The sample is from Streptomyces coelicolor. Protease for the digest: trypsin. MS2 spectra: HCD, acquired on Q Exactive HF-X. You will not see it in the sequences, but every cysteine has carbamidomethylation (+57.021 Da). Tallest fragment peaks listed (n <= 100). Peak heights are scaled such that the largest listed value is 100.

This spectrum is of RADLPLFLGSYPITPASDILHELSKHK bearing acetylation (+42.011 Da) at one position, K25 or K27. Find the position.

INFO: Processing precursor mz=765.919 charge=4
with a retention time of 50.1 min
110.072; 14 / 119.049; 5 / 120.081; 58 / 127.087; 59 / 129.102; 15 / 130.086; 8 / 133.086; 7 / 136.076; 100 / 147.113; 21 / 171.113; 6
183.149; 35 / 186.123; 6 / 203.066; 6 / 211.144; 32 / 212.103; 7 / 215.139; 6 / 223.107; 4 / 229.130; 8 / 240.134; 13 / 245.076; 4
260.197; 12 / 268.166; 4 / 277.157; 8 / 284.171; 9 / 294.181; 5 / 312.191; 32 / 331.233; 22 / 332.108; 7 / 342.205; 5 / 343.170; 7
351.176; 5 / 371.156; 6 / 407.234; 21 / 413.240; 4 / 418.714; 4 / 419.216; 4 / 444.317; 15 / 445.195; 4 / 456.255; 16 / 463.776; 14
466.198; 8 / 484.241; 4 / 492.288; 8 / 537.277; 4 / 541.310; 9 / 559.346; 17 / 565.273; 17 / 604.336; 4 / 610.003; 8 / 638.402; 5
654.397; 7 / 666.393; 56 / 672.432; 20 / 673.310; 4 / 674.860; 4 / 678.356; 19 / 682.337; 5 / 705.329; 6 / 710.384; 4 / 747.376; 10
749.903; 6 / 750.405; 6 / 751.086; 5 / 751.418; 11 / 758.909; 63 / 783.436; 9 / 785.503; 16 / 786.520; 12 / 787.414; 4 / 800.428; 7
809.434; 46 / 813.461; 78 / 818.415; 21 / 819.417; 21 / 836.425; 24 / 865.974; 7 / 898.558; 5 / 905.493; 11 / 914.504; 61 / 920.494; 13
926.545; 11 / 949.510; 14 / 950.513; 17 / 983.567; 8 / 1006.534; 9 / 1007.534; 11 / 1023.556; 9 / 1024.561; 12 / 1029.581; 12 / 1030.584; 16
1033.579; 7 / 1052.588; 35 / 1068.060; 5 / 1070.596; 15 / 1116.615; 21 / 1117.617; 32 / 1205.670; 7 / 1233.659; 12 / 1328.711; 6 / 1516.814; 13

The peptide is RADLPLFLGSYPITPASDILHELSK(ac)HK; the site is K25. The assignment to K25 agrees with y1 at 147.113 and y2 at 284.171, while the assignment to K27 does not.

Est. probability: 99%
Annotated peaks: 136.076: Y immonium; 813.461: b7; 758.909: y13^2; 914.504: y16^2; 120.081: F immonium; 666.393: b6; 809.434: y14^2; 1052.588: b10-H2O; 183.149: internal LP-CO; 211.144: internal LP; 312.191: internal PIT; 147.113: y1; 407.234: b7^2; 456.255: b4; 1070.596: b10; 129.102: y1-H2O; 463.776: b8^2; 110.072: H immonium; 920.494: y7; 1516.814: y13; 1233.659: b11; 905.493: y16-H2O^2; 926.545: b8; 284.171: y2; 541.310: y4; 783.436: y6; 130.086: y1-NH3; 610.003: y16^3; 492.288: b9^2; 277.157: b5^2; 983.567: b9; 343.170: b3; 1205.670: a11; 1033.579: y8; 865.974: y15^2; 800.428: y14-H2O^2; 654.397: y5; 750.405: y13-H2O^2+i; 215.139: internal IT; 371.156: internal PASD; 171.113: internal LG; 749.903: y13-H2O^2; 203.066: internal SD; 342.205: internal DIL; 1068.060: y19^2; 638.402: a6; 294.181: internal PIT-H2O; 710.384: y12^2; 484.241: internal PASDI; 674.860: y11^2